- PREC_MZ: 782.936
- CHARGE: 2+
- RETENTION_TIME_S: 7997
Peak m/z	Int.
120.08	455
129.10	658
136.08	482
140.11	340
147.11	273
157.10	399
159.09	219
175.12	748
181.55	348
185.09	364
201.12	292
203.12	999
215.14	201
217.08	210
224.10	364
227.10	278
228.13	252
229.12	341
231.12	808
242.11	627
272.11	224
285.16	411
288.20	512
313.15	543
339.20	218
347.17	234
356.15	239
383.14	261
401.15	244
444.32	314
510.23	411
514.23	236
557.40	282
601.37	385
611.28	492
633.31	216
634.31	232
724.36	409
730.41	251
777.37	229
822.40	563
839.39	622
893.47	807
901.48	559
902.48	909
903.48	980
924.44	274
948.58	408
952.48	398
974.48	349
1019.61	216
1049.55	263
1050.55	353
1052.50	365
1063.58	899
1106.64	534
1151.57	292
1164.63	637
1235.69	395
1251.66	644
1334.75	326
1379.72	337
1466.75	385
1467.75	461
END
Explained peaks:
m/z 147.11: y1+
m/z 444.32: y3+
m/z 557.40: y4+
m/z 948.58: y7+
m/z 1019.61: y8+
m/z 1106.64: y9+
m/z 1235.69: y10+
m/z 1334.75: y11+
m/z 231.12: b2+
m/z 129.10: y1-H2O+
m/z 203.12: a2+
m/z 136.08: imm(Y)
Peptide: MVVESAYEVIK[Propionyl]LK (strong)
Formula: C72H121N15O21S
Theoretical neutral mass: 1563.8582 Da
Explained intensity: 21%
Bonds covered: 8 of 12
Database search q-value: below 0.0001
Taxon: Homo sapiens
Measured neutral mass: 1563.857 Da

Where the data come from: Organisms in this study: Escherichia coli and Homo sapiens. The peptides result from digestion with trypsin. Tandem mass spectra were obtained on Orbitrap Eclipse by means of HCD fragmentation.